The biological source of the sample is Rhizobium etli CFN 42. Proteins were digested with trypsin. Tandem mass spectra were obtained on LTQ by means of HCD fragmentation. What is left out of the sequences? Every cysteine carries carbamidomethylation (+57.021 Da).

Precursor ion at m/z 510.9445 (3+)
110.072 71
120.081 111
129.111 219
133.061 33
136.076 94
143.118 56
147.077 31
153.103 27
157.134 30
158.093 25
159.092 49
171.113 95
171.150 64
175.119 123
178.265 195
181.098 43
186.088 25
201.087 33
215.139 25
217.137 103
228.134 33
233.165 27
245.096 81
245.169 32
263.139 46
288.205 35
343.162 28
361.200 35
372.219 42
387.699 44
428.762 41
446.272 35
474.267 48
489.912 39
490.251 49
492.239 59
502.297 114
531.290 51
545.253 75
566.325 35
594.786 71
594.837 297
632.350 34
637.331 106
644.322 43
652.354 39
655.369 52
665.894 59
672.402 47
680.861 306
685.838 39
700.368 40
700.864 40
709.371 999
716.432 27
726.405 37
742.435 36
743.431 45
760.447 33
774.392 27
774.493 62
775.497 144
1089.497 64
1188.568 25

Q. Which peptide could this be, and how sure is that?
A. LGGDGQFIAPFRPR
Estimated confidence: near certain
Other candidates: none

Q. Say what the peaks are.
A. F immonium (120.081) | a2 (143.118) | b2-H2O (153.103) | y1-NH3 (158.093) | b2 (171.113) | y1 (175.119) | internal-GQ (186.088) | b3 (228.134) | b4 (343.162) | y6++ (372.219) | y7++ (428.762) | y8++ (502.297) | y9++ (566.325) | y10++ (594.837) | y11++ (652.354) | y5-NH3 (655.369) | y12++ (680.861) | y13-H2O++ (700.368) | y13-NH3++ (700.864) | y13++ (709.371) | y6-NH3 (726.405) | y6 (743.431)

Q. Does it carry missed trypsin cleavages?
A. No missed sites.

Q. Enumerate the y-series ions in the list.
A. y1, y6, y7, y8, y9, y10, y11, y12 and y13.

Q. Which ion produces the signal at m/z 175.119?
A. The peak at m/z 175.119 belongs to y1, i.e. the last residue (R), charge 1+.

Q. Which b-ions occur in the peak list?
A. b2, b3 and b4.